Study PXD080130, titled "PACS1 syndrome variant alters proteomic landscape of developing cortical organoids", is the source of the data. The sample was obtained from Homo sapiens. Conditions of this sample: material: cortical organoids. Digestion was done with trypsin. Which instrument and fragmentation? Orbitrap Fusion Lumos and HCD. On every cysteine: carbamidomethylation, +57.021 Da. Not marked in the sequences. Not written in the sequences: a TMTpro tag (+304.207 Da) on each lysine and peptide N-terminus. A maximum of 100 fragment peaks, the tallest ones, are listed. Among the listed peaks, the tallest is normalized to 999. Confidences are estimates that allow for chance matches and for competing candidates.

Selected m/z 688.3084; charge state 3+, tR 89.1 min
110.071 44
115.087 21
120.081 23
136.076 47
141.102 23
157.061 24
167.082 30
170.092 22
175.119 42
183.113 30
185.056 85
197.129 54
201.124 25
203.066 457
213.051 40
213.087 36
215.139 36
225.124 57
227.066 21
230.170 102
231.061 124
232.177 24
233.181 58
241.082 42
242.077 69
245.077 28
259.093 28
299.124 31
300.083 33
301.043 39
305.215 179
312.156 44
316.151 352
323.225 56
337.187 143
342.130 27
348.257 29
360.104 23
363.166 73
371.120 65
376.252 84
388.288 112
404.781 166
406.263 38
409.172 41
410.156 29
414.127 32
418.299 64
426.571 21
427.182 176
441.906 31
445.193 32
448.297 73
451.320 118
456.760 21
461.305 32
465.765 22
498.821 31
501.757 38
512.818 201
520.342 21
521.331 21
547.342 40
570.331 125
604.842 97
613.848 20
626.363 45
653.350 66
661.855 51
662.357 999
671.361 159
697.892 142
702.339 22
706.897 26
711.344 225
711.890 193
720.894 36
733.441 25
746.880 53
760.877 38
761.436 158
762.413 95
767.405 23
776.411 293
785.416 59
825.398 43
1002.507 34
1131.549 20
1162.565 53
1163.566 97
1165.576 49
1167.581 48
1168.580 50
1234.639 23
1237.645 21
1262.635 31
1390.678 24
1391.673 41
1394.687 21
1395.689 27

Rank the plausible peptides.
AKSEDS[+79.9663]DVELS[+79.9663]D
P(correct): 0.99
Other possibilities: none

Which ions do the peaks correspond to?
203.066: y2-98; 227.066: internal ED-18; 245.077: internal ED; 301.043: y2; 305.215: tag ion; 316.151: y3-98; 348.257: a1; 376.252: b1; 404.781: b2^2; 414.127: y3; 445.193: y4-98; 448.297: b3^2; 512.818: b4^2; 520.342: internal KS; 570.331: b5^2; 604.842: b6-98^2; 662.357: b7-98^2; 702.339: b7-18^2; 711.344: b7^2; 711.890: b8-98^2; 760.877: b8^2; 776.411: b9-98^2; 825.398: b9^2

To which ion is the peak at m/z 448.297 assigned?
The ion b3^2 accounts for m/z 448.297: the first 3 residues (AKS), charge 2+.

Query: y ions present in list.
y2 and y3.